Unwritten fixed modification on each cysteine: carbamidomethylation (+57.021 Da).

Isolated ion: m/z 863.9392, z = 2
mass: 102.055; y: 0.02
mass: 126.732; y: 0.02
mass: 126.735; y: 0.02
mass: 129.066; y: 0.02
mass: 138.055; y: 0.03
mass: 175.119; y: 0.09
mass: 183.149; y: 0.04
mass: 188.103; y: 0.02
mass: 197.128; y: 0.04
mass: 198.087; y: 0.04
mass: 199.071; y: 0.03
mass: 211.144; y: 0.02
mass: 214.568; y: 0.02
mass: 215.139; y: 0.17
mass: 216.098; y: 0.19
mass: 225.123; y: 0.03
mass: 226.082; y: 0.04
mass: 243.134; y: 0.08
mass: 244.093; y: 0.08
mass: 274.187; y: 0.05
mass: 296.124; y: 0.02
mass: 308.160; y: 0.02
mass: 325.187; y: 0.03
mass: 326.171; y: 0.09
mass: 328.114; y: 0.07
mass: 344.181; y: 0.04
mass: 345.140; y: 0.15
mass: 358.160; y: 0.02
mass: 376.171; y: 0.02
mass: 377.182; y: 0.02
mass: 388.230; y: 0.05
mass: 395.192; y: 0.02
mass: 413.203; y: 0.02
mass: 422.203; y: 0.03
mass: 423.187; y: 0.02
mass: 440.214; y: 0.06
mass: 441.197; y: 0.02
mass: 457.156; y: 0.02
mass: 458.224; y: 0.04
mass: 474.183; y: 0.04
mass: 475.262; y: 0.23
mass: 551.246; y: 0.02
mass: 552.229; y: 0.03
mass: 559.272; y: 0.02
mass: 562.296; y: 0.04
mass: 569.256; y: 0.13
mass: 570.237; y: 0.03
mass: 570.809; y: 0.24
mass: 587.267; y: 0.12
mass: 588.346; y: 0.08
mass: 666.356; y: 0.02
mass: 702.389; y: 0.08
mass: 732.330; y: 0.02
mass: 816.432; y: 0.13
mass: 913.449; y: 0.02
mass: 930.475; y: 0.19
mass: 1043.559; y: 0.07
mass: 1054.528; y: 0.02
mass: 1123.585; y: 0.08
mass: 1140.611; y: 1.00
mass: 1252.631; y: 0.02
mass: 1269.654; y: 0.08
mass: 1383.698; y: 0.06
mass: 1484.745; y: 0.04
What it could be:
- EITNEPLNNNISNVR | tentative, 50%
- EITNEPLNNNLSNVR | tentative, 50%
Precursor neutral mass: 1725.864 Da
Peak assignments for the first candidate:
m/z 1140.611: y10
m/z 570.809: y10(2+)
m/z 475.262: y4
m/z 930.475: y8
m/z 216.098: int. TN
m/z 215.139: a2
m/z 345.140: int. TNE
m/z 569.256: b5-H2O
m/z 816.432: y7
m/z 587.267: b5
m/z 175.119: y1
m/z 326.171: b3-H2O
m/z 243.134: b2
m/z 244.093: int. NE
m/z 1123.585: y10-NH3
m/z 702.389: y6
m/z 588.346: y5
m/z 1269.654: y11
m/z 1043.559: y9
m/z 1383.698: y12
m/z 440.214: b4-H2O
m/z 274.187: y2
m/z 388.230: y3
m/z 226.082: int. NE-H2O
m/z 1484.745: y13
m/z 562.296: y10-NH3(2+)
m/z 458.224: b4
m/z 198.087: int. TN-H2O
m/z 344.181: b3
m/z 183.149: int. PL-CO
m/z 225.123: b2-H2O
m/z 325.187: int. PLN
m/z 570.237: b5-NH3
m/z 913.449: y8-NH3
m/z 441.197: b4-NH3
m/z 188.103: int. TN-CO
m/z 559.272: a5
m/z 211.144: int. PL
m/z 102.055: a1
m/z 666.356: int. PLNNNI

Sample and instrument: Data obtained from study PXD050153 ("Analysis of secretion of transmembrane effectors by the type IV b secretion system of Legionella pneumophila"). Source species: Legionella pneumophila. The protease used was trypsin. The measurements used Q Exactive as the mass spectrometer and HCD for fragmentation.